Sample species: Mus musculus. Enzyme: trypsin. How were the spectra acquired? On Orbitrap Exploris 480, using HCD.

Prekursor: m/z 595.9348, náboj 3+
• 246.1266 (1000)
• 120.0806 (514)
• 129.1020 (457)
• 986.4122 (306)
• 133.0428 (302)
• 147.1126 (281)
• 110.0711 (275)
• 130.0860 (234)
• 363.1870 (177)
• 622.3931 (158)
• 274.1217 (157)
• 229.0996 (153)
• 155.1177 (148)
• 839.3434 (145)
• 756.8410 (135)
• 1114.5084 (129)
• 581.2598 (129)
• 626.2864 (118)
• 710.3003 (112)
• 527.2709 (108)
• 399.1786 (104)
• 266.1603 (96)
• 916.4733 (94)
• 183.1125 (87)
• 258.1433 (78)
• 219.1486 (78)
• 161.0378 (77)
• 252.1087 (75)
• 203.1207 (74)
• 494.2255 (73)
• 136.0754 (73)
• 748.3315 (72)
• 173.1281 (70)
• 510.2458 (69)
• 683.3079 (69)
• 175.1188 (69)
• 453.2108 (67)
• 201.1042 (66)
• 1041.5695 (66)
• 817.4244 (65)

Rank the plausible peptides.
C[Carbamidomethyl]LFNHKFEESMSEK
Assignment confidence: 0.99

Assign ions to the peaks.
| m/z | ion |
|---|---|
| 147.1126 | y1 |
| 363.1870 | y3 |
| 494.2255 | y4 |
| 581.2598 | y5 |
| 710.3003 | y6 |
| 839.3434 | y7 |
| 986.4122 | y8 |
| 1114.5084 | y9 |
| 626.2864 | y10 2+ |
| 683.3079 | y11 2+ |
| 756.8410 | y12 2+ |
| 274.1217 | b2 |
| 129.1020 | y1-H2O |
| 130.0860 | y1-NH3 |
| 258.1433 | y2-H2O |
| 748.3315 | y12-NH3 2+ |
| 133.0428 | a1 |
| 246.1266 | a2 |
| 252.1087 | internal NH |
| 266.1603 | internal HK |
| 399.1786 | internal FNH |
| 527.2709 | internal FNHK |
| 110.0711 | imm. H |
| 120.0806 | imm. F |

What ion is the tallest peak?
m/z 246.1266 is assigned as a2, that is, the first 2 residues (CL), charge 1+, minus CO.

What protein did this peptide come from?
Golgi apparatus protein 1 (Glg1, Q61543), residues 333 to 346.

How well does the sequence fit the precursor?
Error in ppm: -2.0 (calculated m/z 595.9360).